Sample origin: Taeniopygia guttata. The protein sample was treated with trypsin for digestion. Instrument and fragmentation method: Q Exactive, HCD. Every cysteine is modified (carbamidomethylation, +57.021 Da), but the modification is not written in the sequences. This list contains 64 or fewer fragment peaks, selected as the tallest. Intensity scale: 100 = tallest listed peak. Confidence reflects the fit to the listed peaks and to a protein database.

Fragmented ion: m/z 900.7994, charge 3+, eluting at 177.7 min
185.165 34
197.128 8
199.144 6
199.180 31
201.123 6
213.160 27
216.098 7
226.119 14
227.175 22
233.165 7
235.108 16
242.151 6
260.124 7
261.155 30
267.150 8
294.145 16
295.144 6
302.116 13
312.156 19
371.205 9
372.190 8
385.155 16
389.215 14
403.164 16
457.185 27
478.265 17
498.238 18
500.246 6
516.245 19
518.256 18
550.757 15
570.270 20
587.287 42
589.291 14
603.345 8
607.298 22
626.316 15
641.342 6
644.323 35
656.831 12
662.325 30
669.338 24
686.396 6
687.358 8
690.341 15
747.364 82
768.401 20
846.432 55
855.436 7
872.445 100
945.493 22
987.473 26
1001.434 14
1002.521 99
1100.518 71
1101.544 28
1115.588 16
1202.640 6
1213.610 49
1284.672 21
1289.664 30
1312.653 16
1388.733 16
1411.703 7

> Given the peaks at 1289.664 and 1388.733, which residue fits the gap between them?
The residue mass of valine (V) is 99.068, which matches the gap of 99.069.

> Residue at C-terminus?
K, lysine.

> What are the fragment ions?
y2 = 261.155 | y3 = 389.215 | y4 = 518.256 | y5 = 589.291 | y6 = 690.341 | y7 = 747.364 | y8 = 846.432 | y9 = 945.493 | y10 = 1002.521 | y11 = 1115.588 | y12 = 1202.640 | y13 = 1289.664 | y14 = 1388.733 | b2 = 213.160 | b7 = 644.323 | b11 = 1100.518 | b13 = 1312.653 | b14 = 1411.703 | y3-18 = 371.205 | y3-17 = 372.190 | y4-18 = 500.246 | b7-18 = 626.316 | a2 = 185.165 | int. VV = 199.144 | int. LS = 201.123 | int. GSA = 216.098 | int. QL = 242.151 | int. PCAQ = 457.185 | int. PCAQL = 570.270 | int. PCAQLV = 669.338

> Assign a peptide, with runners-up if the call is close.
VLSGSAEPCAQLVVSSIGVVGTAEQNK (0.99)

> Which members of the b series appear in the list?
b2, b7, b11, b13 and b14.

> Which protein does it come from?
D-dopachrome decarboxylase (B5G0R8), residues 49 to 75 (shared; other genes: 1).